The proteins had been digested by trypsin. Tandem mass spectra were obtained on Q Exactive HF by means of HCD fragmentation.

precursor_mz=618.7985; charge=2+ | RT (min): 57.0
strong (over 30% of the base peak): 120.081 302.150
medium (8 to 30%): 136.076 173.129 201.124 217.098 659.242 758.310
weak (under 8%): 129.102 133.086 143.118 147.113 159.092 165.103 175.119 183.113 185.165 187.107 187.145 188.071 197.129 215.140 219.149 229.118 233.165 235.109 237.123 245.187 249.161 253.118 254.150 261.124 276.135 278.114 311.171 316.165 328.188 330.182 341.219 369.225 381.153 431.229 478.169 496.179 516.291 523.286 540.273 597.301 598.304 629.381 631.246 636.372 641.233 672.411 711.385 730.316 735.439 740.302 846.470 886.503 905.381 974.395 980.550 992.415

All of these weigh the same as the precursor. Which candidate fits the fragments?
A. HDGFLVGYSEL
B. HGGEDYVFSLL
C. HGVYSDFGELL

B fits best.

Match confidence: 99%
Marked peaks: {"120.08": "Imm-F", "659.24": "b6", "758.31": "b7", "201.12": "int(SL)", "173.13": "int(SL-CO)", "136.08": "Imm-Y", "217.10": "int(FS-H2O)", "496.18": "b5", "245.19": "y2", "974.40": "b9-H2O", "183.11": "int(SL-H2O)", "235.11": "int(FS)", "730.32": "a7", "631.25": "a6", "992.42": "b9", "905.38": "b8", "478.17": "b5-H2O", "641.23": "b6-H2O", "740.30": "b7-H2O", "381.15": "b4"}